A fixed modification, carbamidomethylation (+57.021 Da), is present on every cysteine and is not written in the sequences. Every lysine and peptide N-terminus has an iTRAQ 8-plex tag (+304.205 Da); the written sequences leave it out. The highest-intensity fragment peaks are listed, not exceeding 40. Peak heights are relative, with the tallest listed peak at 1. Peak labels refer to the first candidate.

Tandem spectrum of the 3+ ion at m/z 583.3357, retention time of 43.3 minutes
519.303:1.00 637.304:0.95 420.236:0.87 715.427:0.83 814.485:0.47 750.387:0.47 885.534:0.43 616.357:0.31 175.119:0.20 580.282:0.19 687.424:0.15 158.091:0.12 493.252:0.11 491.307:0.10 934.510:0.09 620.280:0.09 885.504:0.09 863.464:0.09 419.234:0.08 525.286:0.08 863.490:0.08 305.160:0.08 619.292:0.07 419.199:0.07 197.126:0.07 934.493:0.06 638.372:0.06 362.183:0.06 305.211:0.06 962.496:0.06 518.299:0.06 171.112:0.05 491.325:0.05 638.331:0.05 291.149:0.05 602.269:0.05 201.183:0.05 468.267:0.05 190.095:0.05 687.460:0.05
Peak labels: 175.12 -> y_1, 493.25 -> y_5, 580.28 -> y_6, 637.30 -> y_7, 750.39 -> y_8, 863.46 -> y_9, 934.51 -> y_10, 420.24 -> b_1, 519.30 -> b_2, 616.36 -> b_3, 715.43 -> b_4, 814.49 -> b_5, 885.53 -> b_6, 158.09 -> y_1-NH3, 305.16 -> y_2-NH3, 362.18 -> y_3-NH3, 419.20 -> y_4-NH3, 619.29 -> y_7-H2O, 620.28 -> y_7-NH3, 491.31 -> a_2, 171.11 -> internal VA, 197.13 -> internal VP, 305.21 -> tag ion
Peptide: DVPVVAILGSGGGFR (secure)
Chemical formula: C72[13C]7H130N21[15N]O22
Theoretical neutral mass: 1746.9935 Da
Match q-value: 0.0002
Protein: Cytosolic phospholipase A2 (Pla2g4a, P47713)
Residues: 186-200
Residues the ladder does not order: G11-F14

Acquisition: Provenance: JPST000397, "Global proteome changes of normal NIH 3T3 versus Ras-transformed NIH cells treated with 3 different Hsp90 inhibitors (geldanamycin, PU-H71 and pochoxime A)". The sample was taken from Mus musculus. Conditions of this sample: material: cultured fibroblast cells; time: 24 h treatment; medium: DMEM with 10% fetal bovine serum; mixed in run: normal NIH-3T3 and Ras-transformed NIH-3T3 cells treated with vehicle (DMSO), geldanamycin, PU-H71 or pochoxime A. The protease here was trypsin. The mass spectrometer was TripleTOF 5600.